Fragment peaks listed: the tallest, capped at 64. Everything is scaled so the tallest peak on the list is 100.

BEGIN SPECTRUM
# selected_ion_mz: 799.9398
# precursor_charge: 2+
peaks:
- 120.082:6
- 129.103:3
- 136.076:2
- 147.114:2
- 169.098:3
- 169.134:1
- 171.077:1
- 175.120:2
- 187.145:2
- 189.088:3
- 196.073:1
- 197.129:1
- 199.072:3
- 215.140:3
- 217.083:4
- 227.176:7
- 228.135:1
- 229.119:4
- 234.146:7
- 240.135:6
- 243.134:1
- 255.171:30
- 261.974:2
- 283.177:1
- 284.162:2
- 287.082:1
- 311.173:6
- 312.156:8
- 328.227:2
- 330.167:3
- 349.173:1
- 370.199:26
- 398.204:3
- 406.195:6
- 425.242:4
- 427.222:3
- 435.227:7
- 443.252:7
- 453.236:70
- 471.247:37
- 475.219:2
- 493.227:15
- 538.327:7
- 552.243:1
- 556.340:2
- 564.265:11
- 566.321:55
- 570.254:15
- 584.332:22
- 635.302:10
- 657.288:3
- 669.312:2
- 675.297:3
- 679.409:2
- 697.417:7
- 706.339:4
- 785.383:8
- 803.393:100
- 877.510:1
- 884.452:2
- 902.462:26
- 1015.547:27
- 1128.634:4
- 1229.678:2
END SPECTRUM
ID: [Formyl]-LLDTILVPAAASGDSK [strong, 90%]
Modifications: formylation on the N-terminus
Formula: C70H119N17O25
Calculated monoisotopic mass: 1597.8563 Da
Mass error: +5.5 ppm
Intensity explained: 89%
Bond coverage: 14 of 15
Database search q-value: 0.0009
Measured neutral mass: 1597.865 Da
Order not fixed by the main ion series: L1-L2
Identified fragments:
ion	m/z
y1-H2O	129.103
y1	147.114
int. PA	169.098
int. VP-CO	169.134
int. TI-CO	187.145
int. DT-CO	189.088
int. VP	197.129
int. DT-H2O	199.072
int. TI	215.140
int. DT	217.083
a2	227.176
int. LD	229.119
y2	234.146
int. PAA	240.135
b2	255.171
int. PAAA	311.173
int. LDT-H2O	312.156
int. TIL	328.227
int. LDT	330.167
y3	349.173
b3	370.199
int. PAAAS	398.204
y4	406.195
a4	443.252
b4-H2O	453.236
b4	471.247
y5-H2O	475.219
y5	493.227
a5	556.340
y6	564.265
b5-H2O	566.321
b5	584.332
y7	635.302
b6-H2O	679.409
b6	697.417
y8	706.339
y9-H2O	785.383
y9	803.393
y10-H2O	884.452
y10	902.462
y11	1015.547
y12	1128.634
y13	1229.678

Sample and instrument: The sample was prepared from Arabidopsis thaliana. Experimental condition: strain: Col-0; genotype: wild type; material: seedlings (cotyledons); treatment: lincomycin; time: 6 days after sowing; extract: soluble protein fraction. Proteolysis was carried out with trypsin. For these measurements the instrument was Q Exactive.